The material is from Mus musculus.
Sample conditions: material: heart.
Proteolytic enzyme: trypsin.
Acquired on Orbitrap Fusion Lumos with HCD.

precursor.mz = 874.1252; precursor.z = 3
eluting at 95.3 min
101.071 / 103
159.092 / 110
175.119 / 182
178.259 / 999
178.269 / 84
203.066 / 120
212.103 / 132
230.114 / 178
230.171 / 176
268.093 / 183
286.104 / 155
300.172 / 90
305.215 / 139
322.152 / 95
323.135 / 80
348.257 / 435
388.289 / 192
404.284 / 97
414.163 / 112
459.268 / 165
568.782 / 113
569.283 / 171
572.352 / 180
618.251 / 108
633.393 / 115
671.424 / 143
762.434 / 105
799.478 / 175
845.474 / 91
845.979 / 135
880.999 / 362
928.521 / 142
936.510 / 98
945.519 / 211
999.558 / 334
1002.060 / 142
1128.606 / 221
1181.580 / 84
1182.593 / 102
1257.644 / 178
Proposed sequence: DSTQWLEAK(tmtpro)EEAEQVIGQVR (prob. 0.99)
Mods: a TMTpro tag on K9
Molecular formula: C107[13C]7H183N29[15N]2O39
Calculated monoisotopic mass: 2619.3465 Da
Error: +2.8 ppm
Backbone bonds with an ion: 14 of 19
Neutral mass: 2619.354 Da
Matched peaks: imm Q 101.071, imm W 159.092, y1 175.119, b2 203.066, internal TQ-H2O 212.103, internal TQ 230.114, b3-H2O 286.104, internal WL 300.172, intact tag 305.215, b4-H2O 414.163, y4 459.268, y5 572.352, b5 618.251, internal EAK(tmtpro) 633.393, y6 671.424, internal EAK(tmtpro)E 762.434, y7 799.478, y12++ 845.474, y12++ M+1 845.979, y13++ 880.999, y8 928.521, y14-H2O++ 936.510, y14++ 945.519, y9 999.558, y15++ 1002.060, y10 1128.606, y11 1257.644